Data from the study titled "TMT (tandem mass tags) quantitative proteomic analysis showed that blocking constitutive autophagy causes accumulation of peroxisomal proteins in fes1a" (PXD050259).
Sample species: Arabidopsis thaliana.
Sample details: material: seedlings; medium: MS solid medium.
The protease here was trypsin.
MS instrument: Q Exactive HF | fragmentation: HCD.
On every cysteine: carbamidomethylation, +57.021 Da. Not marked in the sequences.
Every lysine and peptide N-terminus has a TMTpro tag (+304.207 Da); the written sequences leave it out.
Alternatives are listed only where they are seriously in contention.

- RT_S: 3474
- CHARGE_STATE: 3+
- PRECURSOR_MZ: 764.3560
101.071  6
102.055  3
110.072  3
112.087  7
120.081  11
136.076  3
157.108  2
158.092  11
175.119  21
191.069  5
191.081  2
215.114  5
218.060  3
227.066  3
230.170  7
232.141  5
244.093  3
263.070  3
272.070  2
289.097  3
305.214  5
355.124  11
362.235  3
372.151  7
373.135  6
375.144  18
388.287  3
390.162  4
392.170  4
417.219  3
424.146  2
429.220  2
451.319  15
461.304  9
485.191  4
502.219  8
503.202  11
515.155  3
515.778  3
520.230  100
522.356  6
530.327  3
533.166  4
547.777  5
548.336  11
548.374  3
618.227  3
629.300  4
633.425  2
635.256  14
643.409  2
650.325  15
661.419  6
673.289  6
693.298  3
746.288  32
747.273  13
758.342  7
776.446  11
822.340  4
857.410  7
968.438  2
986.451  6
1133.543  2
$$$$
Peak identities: [(175.119, "y1+"), (417.219, "y3+"), (693.298, "y5+"), (822.340, "y6+"), (362.235, "b1+"), (461.304, "b2+"), (548.336, "b3+"), (661.419, "b4+"), (776.446, "b5+"), (157.108, "y1-H2O+"), (158.092, "y1-NH3+"), (629.300, "y5-CH4SO+"), (758.342, "y6-CH4SO+"), (857.410, "y7-CH4SO+"), (986.451, "y8-CH4SO+"), (530.327, "b3-H2O+"), (643.409, "b4-H2O+"), (633.425, "a4+"), (372.151, "int ENQ"), (101.071, "Imm-Q"), (102.055, "Imm-E"), (112.087, "Imm-R-NH3"), (120.081, "Imm-F"), (305.214, "intact tag")]
Sequence: GVSIDM[Oxidation]NGFEVEM[Oxidation]ENQR
Confidence: 99%
Calculated monoisotopic mass: 2290.0530 Da
Mass error: -3.0 ppm
Share of listed intensity explained: 31%
Backbone bonds with an ion: 9 of 16
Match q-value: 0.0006
Precursor neutral mass: 2290.046 Da
Stretches of unproven order: M6-V11, M13-E14, N15-Q16